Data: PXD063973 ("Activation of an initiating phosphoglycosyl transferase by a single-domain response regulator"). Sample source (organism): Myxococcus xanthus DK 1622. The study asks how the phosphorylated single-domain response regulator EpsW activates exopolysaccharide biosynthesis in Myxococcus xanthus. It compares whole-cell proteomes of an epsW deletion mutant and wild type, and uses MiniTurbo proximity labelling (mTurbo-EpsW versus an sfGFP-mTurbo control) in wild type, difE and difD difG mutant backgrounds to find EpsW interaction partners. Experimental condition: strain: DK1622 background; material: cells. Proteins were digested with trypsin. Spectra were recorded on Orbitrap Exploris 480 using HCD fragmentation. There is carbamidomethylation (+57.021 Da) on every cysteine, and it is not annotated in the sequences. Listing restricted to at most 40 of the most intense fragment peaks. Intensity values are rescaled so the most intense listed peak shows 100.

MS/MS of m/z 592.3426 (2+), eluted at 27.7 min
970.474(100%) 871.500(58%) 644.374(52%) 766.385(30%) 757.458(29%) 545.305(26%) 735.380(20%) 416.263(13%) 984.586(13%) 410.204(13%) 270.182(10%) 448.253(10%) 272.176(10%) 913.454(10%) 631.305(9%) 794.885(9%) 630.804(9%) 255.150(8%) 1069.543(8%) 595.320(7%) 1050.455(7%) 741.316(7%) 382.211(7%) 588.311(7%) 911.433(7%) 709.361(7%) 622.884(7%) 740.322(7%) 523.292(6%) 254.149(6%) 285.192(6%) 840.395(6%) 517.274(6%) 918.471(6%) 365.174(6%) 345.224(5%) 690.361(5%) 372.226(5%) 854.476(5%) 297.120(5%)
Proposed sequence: GAALNLVEAGLR (confidence 0.99)
Calculated mass: 1182.6721 Da; Explained intensity: 39%; Bond coverage: 7 of 11
Marked peaks: 871.50 is y8, 644.37 is y6, 757.46 is y7, 545.31 is y5, 416.26 is y4, 984.59 is y9, 410.20 is b5-NH3, 523.29 is b6-NH3, 345.22 is y3, 854.48 is y8-NH3